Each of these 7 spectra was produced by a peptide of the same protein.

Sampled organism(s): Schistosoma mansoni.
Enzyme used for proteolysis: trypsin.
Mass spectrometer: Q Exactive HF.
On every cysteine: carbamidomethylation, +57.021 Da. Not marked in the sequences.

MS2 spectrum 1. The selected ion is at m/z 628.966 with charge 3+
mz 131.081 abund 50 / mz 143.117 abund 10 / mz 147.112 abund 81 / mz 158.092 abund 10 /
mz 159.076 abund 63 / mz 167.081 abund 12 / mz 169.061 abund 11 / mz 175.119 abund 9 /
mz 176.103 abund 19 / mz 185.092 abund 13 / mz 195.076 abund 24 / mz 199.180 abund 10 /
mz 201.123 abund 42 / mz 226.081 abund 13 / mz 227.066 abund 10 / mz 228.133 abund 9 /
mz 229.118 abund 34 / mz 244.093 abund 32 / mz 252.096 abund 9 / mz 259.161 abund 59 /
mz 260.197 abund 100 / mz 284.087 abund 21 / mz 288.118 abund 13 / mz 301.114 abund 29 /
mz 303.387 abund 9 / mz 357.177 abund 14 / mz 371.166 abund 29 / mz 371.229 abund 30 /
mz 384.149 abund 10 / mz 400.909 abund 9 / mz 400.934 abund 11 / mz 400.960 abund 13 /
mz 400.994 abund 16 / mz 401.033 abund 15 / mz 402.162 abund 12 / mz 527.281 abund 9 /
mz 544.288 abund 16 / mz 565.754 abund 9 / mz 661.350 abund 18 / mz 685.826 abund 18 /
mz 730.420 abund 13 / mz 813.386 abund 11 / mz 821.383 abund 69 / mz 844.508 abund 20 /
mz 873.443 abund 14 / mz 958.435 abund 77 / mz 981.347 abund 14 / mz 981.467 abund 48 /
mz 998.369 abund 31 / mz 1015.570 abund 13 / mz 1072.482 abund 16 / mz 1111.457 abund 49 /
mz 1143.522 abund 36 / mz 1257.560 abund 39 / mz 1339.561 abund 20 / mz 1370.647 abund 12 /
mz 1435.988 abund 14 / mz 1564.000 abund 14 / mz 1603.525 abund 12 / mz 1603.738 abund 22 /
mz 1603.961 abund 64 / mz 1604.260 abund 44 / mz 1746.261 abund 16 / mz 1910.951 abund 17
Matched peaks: {"y1 +K": 147.112, "y2 +I": 260.197, "y6": 661.350, "y7 +C": 821.383, "y8 +H": 958.435, "y9 +N": 1072.482, "y10 +A": 1143.522, "y11 +N": 1257.560, "y12 +L": 1370.647, "y12²⁺": 685.826, "b2 +TG": 159.076, "b4 +QD": 402.162, "y3-H2O": 371.229, "b4-H2O": 384.149, "a2": 131.081, "internal-SAE": 288.118, "internal-GQD": 301.114, "internal-QDL": 357.177}
Peptide call: TGQDLLNANHCNSAEIK [99%]

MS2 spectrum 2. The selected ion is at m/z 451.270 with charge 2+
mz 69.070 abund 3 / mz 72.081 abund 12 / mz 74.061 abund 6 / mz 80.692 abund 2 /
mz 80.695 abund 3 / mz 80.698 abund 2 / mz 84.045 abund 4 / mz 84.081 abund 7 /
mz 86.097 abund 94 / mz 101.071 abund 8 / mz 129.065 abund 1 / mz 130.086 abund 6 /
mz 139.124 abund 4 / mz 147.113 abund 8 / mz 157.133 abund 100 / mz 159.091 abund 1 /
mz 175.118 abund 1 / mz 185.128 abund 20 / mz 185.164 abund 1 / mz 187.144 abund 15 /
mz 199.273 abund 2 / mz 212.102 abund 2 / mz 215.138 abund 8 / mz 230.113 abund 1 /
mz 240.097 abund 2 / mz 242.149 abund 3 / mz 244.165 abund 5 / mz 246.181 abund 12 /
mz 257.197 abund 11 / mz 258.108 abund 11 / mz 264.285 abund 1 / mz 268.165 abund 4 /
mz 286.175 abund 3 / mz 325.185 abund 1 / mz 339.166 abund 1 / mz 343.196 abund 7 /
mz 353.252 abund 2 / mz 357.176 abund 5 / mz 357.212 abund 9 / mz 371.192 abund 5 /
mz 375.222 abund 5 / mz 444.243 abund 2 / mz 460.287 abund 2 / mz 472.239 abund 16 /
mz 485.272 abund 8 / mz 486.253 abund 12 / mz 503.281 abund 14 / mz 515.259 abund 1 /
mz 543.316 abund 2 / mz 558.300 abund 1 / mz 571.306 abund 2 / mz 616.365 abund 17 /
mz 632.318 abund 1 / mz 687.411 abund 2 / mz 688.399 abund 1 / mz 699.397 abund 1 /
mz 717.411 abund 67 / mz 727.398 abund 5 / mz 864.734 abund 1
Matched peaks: {"y1 +K": 147.113, "y2 +V": 246.181, "y3 +E": 375.222, "y4 +Q": 503.281, "y5 +L": 616.365, "y6 +T": 717.411, "b2 +AI": 185.128, "b3 +T": 286.175, "y1-NH3": 130.086, "y3-H2O": 357.212, "y4-H2O": 485.272, "y4-NH3": 486.253, "y6-H2O": 699.397, "b3-H2O": 268.165, "a2": 157.133, "internal-IT-CO": 187.144, "internal-IT": 215.138, "internal-QE-CO": 230.113, "internal-QE-H2O": 240.097, "internal-LQ": 242.149, "internal-QE": 258.108, "internal-TLQ-H2O": 325.185, "internal-QEV-H2O": 339.166, "internal-TLQ": 343.196, "internal-QEV": 357.176, "internal-LQE": 371.192, "internal-TLQE": 472.239, "Imm-V": 72.081, "Imm-T": 74.061, "Imm-E-H2O": 84.045, "Imm-K-NH3": 84.081, "Imm-L/I": 86.097, "Imm-Q": 101.071}
Peptide call: AITLQEVK [99%]

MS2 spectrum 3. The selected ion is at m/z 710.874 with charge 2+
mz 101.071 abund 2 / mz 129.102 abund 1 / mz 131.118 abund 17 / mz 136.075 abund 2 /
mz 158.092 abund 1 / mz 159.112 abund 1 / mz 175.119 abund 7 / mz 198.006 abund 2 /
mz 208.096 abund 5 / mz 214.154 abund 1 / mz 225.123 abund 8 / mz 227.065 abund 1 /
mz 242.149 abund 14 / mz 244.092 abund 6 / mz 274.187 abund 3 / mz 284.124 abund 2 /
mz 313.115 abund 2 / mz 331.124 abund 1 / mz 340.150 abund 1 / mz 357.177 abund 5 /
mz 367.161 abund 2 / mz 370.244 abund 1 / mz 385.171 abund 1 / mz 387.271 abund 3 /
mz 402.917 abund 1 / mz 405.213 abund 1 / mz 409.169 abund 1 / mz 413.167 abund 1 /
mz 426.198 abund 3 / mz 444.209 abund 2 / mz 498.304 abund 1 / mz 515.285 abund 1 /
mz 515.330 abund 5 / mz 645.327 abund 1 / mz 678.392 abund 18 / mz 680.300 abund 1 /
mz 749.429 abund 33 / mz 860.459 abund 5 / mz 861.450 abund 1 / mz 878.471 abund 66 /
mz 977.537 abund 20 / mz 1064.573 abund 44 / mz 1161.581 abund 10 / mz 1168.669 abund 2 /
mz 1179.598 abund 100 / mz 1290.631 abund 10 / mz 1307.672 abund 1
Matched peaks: {"y1 +R": 175.119, "y2 +V": 274.187, "y3 +L": 387.271, "y4 +Q": 515.330, "y5 +Y": 678.392, "y6 +A": 749.429, "y7 +E": 878.471, "y8 +V": 977.537, "y9 +S": 1064.573, "y10 +D": 1179.598, "b2 +LQ": 242.149, "b3 +D": 357.177, "b4 +S": 444.209, "y1-NH3": 158.092, "y3-NH3": 370.244, "y4-NH3": 498.304, "y7-H2O": 860.459, "y7-NH3": 861.450, "y10-H2O": 1161.581, "y11-NH3": 1290.631, "y11-H2O²⁺": 645.327, "b2-NH3": 225.123, "b3-NH3": 340.150, "b4-H2O": 426.198, "a2": 214.154, "internal-QD": 244.092, "internal-QDS-H2O": 313.115, "internal-QDS": 331.124, "internal-YQL": 405.213, "Imm-Q": 101.071, "Imm-Y": 136.075}
Peptide call: LQDSVEAYQLVR [99%]

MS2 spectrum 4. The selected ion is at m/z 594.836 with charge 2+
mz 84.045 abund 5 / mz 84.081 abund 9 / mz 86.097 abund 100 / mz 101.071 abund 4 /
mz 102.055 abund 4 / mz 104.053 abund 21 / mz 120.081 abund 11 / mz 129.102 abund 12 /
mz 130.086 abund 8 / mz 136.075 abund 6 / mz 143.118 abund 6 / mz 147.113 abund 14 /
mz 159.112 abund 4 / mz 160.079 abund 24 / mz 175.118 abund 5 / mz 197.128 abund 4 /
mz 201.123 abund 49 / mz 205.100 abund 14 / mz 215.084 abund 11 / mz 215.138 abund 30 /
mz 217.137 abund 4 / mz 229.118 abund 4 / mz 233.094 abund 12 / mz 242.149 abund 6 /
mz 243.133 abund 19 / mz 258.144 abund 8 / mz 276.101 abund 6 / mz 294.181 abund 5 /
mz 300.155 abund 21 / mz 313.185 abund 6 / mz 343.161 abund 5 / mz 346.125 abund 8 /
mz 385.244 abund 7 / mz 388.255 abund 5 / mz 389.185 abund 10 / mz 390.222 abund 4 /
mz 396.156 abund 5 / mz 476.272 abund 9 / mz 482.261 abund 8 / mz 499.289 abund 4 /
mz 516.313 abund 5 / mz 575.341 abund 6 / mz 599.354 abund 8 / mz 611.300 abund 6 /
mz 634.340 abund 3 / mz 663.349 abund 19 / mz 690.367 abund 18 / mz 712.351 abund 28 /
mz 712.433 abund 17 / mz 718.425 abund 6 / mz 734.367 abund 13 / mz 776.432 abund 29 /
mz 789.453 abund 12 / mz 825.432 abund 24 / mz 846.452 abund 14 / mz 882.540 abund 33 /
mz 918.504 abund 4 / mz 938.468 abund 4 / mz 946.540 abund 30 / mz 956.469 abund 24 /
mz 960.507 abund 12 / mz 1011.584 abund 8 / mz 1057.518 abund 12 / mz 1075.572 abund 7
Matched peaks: {"y1 +K": 147.113, "y3 +LQ": 388.255, "y4 +Q": 516.313, "y5 +M(+15.99)": 663.349, "y6 +I": 776.432, "y8 +GI": 946.540, "y9 +E": 1075.572, "b2 +IE": 243.133, "b3 +G": 300.155, "y1-H2O": 129.102, "y1-NH3": 130.086, "y2-NH3": 258.144, "y4-NH3": 499.289, "y5-CH4SO": 599.354, "y6-CH4SO": 712.433, "y8-CH4SO": 882.540, "y9-CH4SO": 1011.584, "a2": 215.138, "internal-IM(+15.99)Q": 389.185, "Imm-E-H2O": 84.045, "Imm-K-NH3": 84.081, "Imm-L/I": 86.097, "Imm-Q": 101.071, "Imm-E": 102.055, "Imm-M": 104.053}
Peptide call: IEGIIM(+15.99)QLQK [99%]
Probable second peptide in the scan: MTMLTESTFK (2+, m/z 594.79): b2 233.094, y2 294.181, y4 482.261, y5 611.300, y6 712.351, y7 825.432, y8 956.469, y9 1057.518

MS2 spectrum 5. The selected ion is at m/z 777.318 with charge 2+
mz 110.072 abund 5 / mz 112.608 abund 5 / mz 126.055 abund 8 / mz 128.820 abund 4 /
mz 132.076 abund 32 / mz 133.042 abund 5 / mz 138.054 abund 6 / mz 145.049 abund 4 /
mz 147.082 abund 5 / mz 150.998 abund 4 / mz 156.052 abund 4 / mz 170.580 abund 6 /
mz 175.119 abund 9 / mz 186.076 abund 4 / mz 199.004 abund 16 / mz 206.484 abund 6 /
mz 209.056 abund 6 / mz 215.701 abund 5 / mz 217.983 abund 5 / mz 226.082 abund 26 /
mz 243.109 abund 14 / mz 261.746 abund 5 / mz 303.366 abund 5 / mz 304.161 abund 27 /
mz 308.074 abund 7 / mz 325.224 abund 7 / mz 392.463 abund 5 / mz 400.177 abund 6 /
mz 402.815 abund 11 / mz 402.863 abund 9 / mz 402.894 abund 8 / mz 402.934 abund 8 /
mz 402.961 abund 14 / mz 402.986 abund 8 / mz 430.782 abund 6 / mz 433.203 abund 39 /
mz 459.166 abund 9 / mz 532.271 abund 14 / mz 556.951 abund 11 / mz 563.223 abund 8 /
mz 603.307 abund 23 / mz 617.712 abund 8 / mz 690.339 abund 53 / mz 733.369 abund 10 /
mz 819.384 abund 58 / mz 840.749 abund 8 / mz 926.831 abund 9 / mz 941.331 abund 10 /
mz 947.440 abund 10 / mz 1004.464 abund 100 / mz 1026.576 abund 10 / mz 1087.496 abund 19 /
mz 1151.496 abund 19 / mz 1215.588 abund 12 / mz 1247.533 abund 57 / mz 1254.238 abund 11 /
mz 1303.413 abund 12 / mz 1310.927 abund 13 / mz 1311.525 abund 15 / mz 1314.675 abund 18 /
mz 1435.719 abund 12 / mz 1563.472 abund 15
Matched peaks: {"y1 +R": 175.119, "y2 +E": 304.161, "y3 +E": 433.203, "y4 +V": 532.271, "y5 +A": 603.307, "y6 +S": 690.339, "y7 +E": 819.384, "y8 +Q": 947.440, "y9 +G": 1004.464, "y10 +M(+15.99)": 1151.496, "y11 +C": 1311.525, "b2 +NQ": 243.109, "y10-CH4SO": 1087.496, "y11-CH4SO": 1247.533, "b2-NH3": 226.082, "internal-CM(+15.99)": 308.074, "Imm-C(cam)": 133.042}
Peptide call: NQCM(+15.99)GQESAVEER [99%]

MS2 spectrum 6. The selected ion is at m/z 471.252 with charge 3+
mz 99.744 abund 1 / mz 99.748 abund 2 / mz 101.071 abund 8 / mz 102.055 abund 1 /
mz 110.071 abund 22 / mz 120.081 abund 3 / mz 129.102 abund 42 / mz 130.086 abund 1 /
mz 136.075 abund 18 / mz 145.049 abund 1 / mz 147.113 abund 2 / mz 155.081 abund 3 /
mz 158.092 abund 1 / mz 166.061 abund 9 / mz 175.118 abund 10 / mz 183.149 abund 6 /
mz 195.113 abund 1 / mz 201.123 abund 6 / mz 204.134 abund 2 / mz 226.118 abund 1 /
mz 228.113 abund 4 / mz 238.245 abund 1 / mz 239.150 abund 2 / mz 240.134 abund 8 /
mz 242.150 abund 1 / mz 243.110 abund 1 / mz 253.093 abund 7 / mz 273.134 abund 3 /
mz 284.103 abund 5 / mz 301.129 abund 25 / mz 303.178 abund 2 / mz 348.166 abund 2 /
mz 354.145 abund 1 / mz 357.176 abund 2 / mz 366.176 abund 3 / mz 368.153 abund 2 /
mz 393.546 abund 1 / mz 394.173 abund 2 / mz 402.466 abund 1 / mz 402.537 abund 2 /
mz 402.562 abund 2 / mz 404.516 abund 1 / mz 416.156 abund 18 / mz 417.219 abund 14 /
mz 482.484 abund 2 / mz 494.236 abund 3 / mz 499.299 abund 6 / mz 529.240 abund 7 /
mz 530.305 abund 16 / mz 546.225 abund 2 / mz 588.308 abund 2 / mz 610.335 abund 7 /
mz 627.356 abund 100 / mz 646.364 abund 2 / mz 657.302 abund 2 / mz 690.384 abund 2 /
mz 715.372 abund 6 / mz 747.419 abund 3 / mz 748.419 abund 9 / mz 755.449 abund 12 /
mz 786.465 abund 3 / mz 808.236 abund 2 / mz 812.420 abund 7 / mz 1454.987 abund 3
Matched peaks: {"y1 +R": 175.118, "y2 +Q": 303.178, "y3 +N": 417.219, "y4 +L": 530.305, "y5 +P": 627.356, "y6 +K": 755.449, "b2 +YH": 301.129, "b3 +D": 416.156, "b4 +L": 529.240, "b5 +Q": 657.302, "y1-NH3": 158.092, "y5-NH3": 610.335, "a2": 273.134, "internal-LQ": 242.150, "internal-NQ": 243.110, "internal-HD": 253.093, "internal-DLQ": 357.176, "internal-HDL": 366.176, "internal-HDLQ": 494.236, "Imm-Q": 101.071, "Imm-H": 110.071, "Imm-Y": 136.075}
Peptide call: YHDLQKPLNQR [99%]

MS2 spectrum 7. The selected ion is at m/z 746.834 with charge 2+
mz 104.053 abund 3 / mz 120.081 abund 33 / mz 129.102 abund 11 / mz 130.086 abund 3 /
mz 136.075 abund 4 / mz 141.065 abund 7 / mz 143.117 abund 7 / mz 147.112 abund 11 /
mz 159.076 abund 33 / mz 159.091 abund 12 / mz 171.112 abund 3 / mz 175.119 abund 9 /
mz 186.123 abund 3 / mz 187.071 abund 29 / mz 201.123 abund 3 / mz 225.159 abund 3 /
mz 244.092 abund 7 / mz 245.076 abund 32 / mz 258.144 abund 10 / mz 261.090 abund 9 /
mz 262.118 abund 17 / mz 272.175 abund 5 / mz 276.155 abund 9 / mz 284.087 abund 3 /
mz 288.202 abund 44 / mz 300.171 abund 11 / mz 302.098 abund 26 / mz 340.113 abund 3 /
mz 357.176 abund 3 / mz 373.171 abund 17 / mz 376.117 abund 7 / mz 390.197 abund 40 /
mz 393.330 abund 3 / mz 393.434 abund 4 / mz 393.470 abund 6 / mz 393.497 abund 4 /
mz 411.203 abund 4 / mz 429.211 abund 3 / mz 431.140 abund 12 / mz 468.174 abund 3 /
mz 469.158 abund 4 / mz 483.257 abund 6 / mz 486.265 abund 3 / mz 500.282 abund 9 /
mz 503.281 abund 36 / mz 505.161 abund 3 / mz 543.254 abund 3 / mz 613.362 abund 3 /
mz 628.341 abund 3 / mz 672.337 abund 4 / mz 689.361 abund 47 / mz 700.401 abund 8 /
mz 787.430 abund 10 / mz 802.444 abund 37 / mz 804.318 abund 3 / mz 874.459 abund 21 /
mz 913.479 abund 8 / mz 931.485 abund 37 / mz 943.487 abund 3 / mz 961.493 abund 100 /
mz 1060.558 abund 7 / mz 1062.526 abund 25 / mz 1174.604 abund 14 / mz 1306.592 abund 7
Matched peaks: {"y1 +K": 147.112, "y2 +E": 276.155, "y3 +N": 390.197, "y4 +I": 503.281, "y5 +W": 689.361, "y6 +L": 802.444, "y7 +E": 931.485, "y8 +M": 1062.526, "y10 +DE": 1306.592, "b2 +DA": 187.071, "b3 +D": 302.098, "b4 +E": 431.140, "y1-H2O": 129.102, "y1-NH3": 130.086, "y2-H2O": 258.144, "y3-NH3": 373.171, "y5-NH3": 672.337, "y7-H2O": 913.479, "b3-H2O": 284.087, "a2": 159.076, "internal-NE": 244.092, "internal-DE": 245.076, "internal-EM": 261.090, "internal-LW-CO": 272.175, "internal-LW": 300.171, "internal-INE": 357.176, "internal-DEM": 376.117, "internal-ELW-H2O": 411.203, "internal-ELW": 429.211, "internal-DEME": 505.161, "internal-WINE": 543.254, "Imm-M": 104.053, "Imm-W": 159.091}
Peptide call: DADEMELWINEK [99%]
Probable second peptide in the scan: GLFNVSSSSLPDLR (2+, m/z 746.39): b2 171.112, y1 175.119, y2 288.202, y4 500.282, y5 613.362, y6 700.401, y7 787.430, y8 874.459, y9 961.493, y10 1060.558, y11 1174.604

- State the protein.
  Spectrin alpha chain (A0A5K4F8H0).